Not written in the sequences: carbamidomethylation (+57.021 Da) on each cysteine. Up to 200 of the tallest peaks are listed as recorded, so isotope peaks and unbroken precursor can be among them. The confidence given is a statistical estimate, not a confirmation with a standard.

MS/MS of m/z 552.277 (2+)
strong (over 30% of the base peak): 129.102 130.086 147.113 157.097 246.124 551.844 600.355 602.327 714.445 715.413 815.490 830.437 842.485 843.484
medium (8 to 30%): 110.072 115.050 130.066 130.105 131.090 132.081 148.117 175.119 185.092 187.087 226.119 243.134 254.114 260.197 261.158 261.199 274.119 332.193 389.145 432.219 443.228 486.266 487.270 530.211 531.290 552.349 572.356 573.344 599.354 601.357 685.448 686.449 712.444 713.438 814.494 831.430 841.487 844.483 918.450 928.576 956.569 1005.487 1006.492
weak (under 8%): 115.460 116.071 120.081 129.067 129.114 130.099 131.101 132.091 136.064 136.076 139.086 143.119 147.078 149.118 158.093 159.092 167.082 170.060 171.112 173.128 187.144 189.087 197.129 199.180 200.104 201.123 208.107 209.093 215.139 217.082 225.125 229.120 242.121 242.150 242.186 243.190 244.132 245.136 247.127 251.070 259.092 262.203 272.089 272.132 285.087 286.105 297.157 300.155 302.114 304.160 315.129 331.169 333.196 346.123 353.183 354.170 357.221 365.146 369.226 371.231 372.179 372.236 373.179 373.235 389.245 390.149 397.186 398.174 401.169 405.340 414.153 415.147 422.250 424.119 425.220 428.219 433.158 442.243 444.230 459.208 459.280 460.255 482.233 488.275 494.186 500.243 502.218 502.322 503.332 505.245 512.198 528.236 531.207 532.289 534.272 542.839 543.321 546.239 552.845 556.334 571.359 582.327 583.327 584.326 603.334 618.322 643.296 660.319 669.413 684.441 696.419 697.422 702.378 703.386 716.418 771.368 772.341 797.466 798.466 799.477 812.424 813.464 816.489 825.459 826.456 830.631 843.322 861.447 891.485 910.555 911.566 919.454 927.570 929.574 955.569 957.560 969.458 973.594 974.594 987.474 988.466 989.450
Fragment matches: 175.119 [y1], 304.160 [y2], 432.219 [y3], 531.290 [y4], 602.327 [y5], 715.413 [y6], 830.437 [y7], 274.119 [b2], 389.145 [b3], 158.093 [y1-NH3], 812.424 [y7-H2O], 500.243 [y8-NH3(2+)], 246.124 [a2], 129.114 [imm R], 159.092 [imm W], 247.127 [a2 13C], 390.149 [b3 13C], 532.289 [y4 13C], 603.334 [y5 13C], 716.418 [y6 13C]
Candidate sequences:
#1 SWDLAVQER - high
Modifications: none; Intensity explained: 15%; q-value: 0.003; Specificity: one end was not made by the enzyme; Order taken from the database: S1-W2

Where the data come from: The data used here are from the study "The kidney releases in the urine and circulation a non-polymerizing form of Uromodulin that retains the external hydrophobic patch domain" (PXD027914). The sample analysed here came from Homo sapiens. Experimental condition: material: urine; method: Orbitrap Exploris 480, FAIMS 3 compensation voltages, 180 min gradient. Proteins were cut into peptides with trypsin. Fragmentation was done with HCD.